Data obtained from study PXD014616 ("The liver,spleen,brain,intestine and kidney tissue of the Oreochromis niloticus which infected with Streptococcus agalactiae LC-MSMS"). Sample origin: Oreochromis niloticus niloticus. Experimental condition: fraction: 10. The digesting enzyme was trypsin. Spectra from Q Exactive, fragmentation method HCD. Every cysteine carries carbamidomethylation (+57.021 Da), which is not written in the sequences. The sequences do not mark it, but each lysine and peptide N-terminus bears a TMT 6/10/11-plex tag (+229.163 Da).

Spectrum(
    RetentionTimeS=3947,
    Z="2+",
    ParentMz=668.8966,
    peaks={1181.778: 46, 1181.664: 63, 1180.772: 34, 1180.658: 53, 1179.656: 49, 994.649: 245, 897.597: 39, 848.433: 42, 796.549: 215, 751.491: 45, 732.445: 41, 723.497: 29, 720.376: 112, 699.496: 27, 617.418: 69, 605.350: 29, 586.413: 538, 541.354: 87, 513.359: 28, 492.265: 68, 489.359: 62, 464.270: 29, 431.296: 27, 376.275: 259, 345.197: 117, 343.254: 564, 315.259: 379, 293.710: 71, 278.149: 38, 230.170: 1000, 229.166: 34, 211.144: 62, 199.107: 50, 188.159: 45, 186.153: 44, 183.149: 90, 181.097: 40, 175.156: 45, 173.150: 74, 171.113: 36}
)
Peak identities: [(376.275, "y1"), (489.359, "y2"), (617.418, "y3"), (732.445, "y4"), (345.197, "b1"), (492.265, "b2"), (605.350, "b3"), (720.376, "b4"), (848.433, "b5"), (464.270, "a2"), (230.170, "intact tag")]
Suggested sequence: DFIDQLK [very strong, 99%]
Mods: only the fixed ones; Elemental formula: C56[13C]8H103N11[15N]2O17; Theoretical neutral mass: 1335.7804 Da; Mass error: -1.3 ppm; Intensity explained: 37%; Cleavages seen: 6 of 6; Taxon: Oreochromis niloticus; Order not fixed by the main ion series: none